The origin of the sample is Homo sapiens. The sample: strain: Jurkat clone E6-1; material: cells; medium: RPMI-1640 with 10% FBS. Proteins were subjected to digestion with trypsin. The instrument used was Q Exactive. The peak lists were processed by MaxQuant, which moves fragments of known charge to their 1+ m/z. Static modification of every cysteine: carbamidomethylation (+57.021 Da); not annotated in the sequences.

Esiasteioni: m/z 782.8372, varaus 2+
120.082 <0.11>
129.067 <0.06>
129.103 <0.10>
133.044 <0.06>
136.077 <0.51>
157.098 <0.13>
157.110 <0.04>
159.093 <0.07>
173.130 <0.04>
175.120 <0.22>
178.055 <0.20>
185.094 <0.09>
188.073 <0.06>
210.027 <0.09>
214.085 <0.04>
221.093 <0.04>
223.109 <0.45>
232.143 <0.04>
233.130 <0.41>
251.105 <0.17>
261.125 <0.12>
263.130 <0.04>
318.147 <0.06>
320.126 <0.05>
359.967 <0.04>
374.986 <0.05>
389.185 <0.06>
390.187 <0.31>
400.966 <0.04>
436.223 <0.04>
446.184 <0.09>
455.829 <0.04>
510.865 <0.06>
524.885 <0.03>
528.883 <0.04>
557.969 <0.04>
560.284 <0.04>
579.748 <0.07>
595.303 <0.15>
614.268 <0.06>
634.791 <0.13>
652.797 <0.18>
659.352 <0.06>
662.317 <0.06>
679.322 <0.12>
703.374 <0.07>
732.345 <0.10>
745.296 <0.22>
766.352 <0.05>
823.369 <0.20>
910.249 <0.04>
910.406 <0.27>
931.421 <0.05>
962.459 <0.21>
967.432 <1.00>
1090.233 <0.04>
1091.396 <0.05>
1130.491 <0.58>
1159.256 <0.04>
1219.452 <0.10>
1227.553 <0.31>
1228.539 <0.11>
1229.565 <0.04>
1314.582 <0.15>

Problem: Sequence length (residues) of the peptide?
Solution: 15 residues in total.

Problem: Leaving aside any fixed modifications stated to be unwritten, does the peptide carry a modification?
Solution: No modifications to list.

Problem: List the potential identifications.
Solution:
  SYSPYGSGSGWSSSR: firm, 99%

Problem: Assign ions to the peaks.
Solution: 136.077 = Y immonium, 157.098 = int(SP-28), 157.110 = y1-18, 159.093 = W immonium, 175.120 = y1, 185.094 = int(SP), 221.093 = int(YG), 223.109 = a2, 233.130 = int(PY-28), 251.105 = b2, 261.125 = int(PY), 318.147 = int(PYG), 320.126 = b3-18, 436.223 = y4, 679.322 = y6, 766.352 = y7, 823.369 = y8, 910.406 = y9, 967.432 = y10, 1130.491 = y11, 1227.553 = y12, 1314.582 = y13

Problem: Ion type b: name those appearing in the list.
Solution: b2.